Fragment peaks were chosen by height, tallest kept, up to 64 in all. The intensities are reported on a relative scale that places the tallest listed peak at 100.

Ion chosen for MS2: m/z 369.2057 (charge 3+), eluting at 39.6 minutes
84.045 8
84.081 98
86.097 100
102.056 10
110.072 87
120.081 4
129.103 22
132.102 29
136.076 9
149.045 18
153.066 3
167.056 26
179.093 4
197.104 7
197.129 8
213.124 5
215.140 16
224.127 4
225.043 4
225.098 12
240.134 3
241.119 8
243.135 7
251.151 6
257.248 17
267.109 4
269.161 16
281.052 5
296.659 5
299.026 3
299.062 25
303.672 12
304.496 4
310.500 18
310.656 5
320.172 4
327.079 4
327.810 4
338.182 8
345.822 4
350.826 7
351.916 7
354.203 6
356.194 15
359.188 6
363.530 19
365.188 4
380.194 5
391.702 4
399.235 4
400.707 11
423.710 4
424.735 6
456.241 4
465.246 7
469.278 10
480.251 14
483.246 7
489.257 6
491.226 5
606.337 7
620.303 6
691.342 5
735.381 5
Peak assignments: 132.102 = y1 +I, 269.161 = y2 +H, 356.194 = y3 +S, 469.278 = y4 +L, 606.337 = y5 +H, 303.672 = y5^2, 735.381 = y6 +E, 424.735 = y7^2 +L, 489.257 = y8^2 +E, 251.151 = y2-18, 338.182 = y3-18, 359.188 = y6-18^2, 480.251 = y8-18^2, 240.134 = b2-18, 241.119 = b2-17, 354.203 = b3-17, 483.246 = b4-17, 620.303 = b5-17, 310.656 = b5-17^2, 363.530 = p-17^3, 197.104 = internal-SH-28, 215.140 = internal-EL-28, 225.098 = internal-SH, 243.135 = internal-EL, 267.109 = internal-EH, 380.194 = internal-LEH, 84.045 = imm E-18, 84.081 = imm K-17, 86.097 = imm L/I, 102.056 = imm E, 110.072 = imm H
First choice: KELEHLSHI [confident, 99%]
Mods: none | Chemical formula: C49H80N14O15 | Calculated monoisotopic mass: 1104.5928 Da | Error: +2.3 ppm | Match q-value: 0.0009 | Precursor neutral mass: 1104.595 Da

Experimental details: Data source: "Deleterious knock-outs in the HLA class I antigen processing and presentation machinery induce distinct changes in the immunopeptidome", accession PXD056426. Species: Homo sapiens. Sample details: strain: HAP1; material: cultured cells; extract: HLA class I immunopeptides (W6/32 immunoprecipitation). The peptides went into the measurement without being digested by a protease. Tandem mass spectra were obtained on Q Exactive HF by means of HCD fragmentation.